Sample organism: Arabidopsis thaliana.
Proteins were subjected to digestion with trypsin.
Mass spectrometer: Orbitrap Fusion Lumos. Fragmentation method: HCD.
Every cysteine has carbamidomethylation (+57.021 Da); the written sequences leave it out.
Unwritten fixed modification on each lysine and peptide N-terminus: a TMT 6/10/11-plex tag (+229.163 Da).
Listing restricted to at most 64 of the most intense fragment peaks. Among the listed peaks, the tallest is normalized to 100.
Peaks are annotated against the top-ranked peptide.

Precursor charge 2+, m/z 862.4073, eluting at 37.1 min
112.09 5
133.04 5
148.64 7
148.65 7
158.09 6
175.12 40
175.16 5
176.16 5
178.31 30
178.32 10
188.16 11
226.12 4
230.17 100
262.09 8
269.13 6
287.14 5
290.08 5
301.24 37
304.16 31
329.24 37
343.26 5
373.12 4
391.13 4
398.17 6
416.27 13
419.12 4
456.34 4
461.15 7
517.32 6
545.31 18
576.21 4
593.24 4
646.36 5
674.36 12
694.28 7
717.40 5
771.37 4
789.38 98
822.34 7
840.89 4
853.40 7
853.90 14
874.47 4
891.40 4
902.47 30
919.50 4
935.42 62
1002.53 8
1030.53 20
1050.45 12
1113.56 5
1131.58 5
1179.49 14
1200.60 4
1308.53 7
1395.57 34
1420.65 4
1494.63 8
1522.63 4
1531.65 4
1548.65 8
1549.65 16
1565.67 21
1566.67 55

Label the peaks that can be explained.
y1 +R at 175.12 | y2 +E at 304.16 | y4 +CE at 593.24 | y5 +T at 694.28 | y6 +Q at 822.34 | y7 +I at 935.42 | y8 +D at 1050.45 | y9 +E at 1179.49 | y10 +E at 1308.53 | y11 +S at 1395.57 | b1 +V at 329.24 | b2 +S at 416.27 | b3 +E at 545.31 | b4 +E at 674.36 | b5 +D at 789.38 | b6 +I at 902.47 | b7 +Q at 1030.53 | b8 +T at 1131.58 | b10 +CE at 1420.65 | y1-NH3 at 158.09 | y2-NH3 at 287.14 | y4-NH3 at 576.21 | b5-H2O at 771.37 | b8-H2O at 1113.56 | a1 at 301.24 | a3 at 517.32 | a4 at 646.36 | a6 at 874.47 | a7 at 1002.53 | precursor-H2O++ at 853.40 | precursor-NH3++ at 853.90 | int(TC) at 262.09 | int(CE) at 290.08 | int(TCE-H2O) at 373.12 | int(TCE) at 391.13 | int(CEE) at 419.12 | int(SEED) at 461.15 | immonium R-NH3 at 112.09 | immonium C(cam) at 133.04 | cleaved tag at 230.17

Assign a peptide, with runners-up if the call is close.
VSEEDIQTCEER - 99%

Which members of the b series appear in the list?
b1, b2, b3, b4, b5, b6, b7, b8 and b10.

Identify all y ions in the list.
y1, y2, y4, y5, y6, y7, y8, y9, y10 and y11.

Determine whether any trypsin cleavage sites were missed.
Zero missed sites.